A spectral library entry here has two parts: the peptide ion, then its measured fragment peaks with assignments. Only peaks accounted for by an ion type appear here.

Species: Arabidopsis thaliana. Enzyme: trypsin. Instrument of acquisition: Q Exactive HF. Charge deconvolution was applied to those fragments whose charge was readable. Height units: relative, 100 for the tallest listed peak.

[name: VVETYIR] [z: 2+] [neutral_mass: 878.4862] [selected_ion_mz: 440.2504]
171.149	100.00 "a(2)"
72.081	72.17 "V immonium"
681.356	68.80 "y(5)"
199.144	31.69 "b(2)"
552.314	20.96 "y(4)"
780.426	10.94 "y(6)"
175.119	8.72 "y(1)"
663.345	6.73 "y(5)-H2O"
86.097	4.64 "L/I immonium"
451.265	4.61 "y(3)"
229.118	4.44 "VE internal"
201.123	4.03 "VE-CO internal"
288.203	2.80 "y(2)"
136.076	2.45 "Y immonium"
271.176	2.41 "y(2)-NH3"
381.709	1.77 "y(6)-H2O 2+"
102.056	1.73 "E immonium"
328.186	1.67 "b(3)"
390.715	1.00 "y(6) 2+"
Conf.: 99%

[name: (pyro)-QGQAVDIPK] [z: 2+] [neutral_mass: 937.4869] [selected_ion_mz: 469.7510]
244.165	100.00 "y(2)"
72.081	99.37 "V immonium"
129.102	97.56 "y(1)-H2O"
70.066	82.18 "P immonium"
297.119	82.03 "b(3)"
86.097	74.71 "L/I immonium"
171.113	36.91 "AV internal"
143.118	33.67 "AV-CO internal"
84.081	32.40 "K-NH3 immonium"
368.156	32.15 "b(4)"
472.276	31.42 "y(4)"
101.071	26.93 "Q immonium"
201.123	26.29 "DI-CO internal"
147.113	26.07 "y(1)"
84.045	20.41 "a(1)"
571.344	18.27 "y(5)"
642.382	15.87 "y(6)"
186.087	13.72 "GQ internal"
226.155	11.11 "y(2)-H2O"
130.086	10.74 "y(1)-NH3"
752.430	10.38 "y(7)-H2O"
169.061	9.77 "b(2)"
229.118	7.63 "DI internal"
357.251	6.99 "y(3)"
467.224	6.81 "b(5)"
Conf.: 99%

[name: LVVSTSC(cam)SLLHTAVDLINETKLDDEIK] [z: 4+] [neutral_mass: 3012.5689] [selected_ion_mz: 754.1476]
2801.408	100.00 "y(25)"
2702.357	67.24 "y(24)"
213.160	35.60 "b(2)"
1204.604	24.98 "y(10)"
2615.316	24.79 "y(23)"
2514.273	24.48 "y(22)"
1954.013	21.81 "y(17)"
2427.237	13.95 "y(21)"
961.521	10.08 "y(8)"
1816.950	9.64 "y(16)"
2067.099	9.53 "y(18)"
872.453	8.95 "y(23) 3+"
2685.340	8.93 "y(24)-NH3"
1317.682	8.10 "y(11)"
260.197	8.00 "y(2)"
732.377	6.98 "y(6)"
968.501	5.08 "y(17)-H2O 2+"
312.228	4.43 "b(3)"
860.470	4.22 "y(7)"
715.889	4.14 "y(12) 2+"
619.294	3.92 "y(5)"
504.268	3.87 "y(4)"
1134.118	3.31 "y(20) 2+"
1545.783	3.04 "y(13)"
389.237	2.88 "y(3)"
1187.573	2.79 "y(10)-NH3"
967.511	2.42 "y(26) 3+"
Conf.: 99%

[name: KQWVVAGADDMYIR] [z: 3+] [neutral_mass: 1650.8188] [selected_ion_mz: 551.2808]
812.359	100.00 "y(6)"
697.334	83.03 "y(5)"
542.310	82.84 "b(4)"
451.266	78.28 "y(3)"
582.307	74.92 "y(4)"
940.417	70.55 "y(8)"
175.119	65.67 "y(1)"
641.375	59.63 "b(5)"
120.081	39.84 "b(2)-H2O 2+"
1011.453	39.36 "y(9)"
136.075	38.35 "Y immonium"
129.066	26.08 "AG internal"
769.438	25.92 "b(7)"
288.203	25.76 "y(2)"
712.406	21.61 "b(6)"
159.092	21.26 "W immonium"
514.312	21.12 "a(4)"
228.135	18.26 "VAG internal"
883.398	18.08 "y(7)"
385.222	13.47 "b(7) 2+"
231.061	12.43 "DD internal"
143.118	12.14 "VA-CO internal"
171.112	12.00 "VA internal"
244.092	10.25 "GAD internal"
Conf.: 98%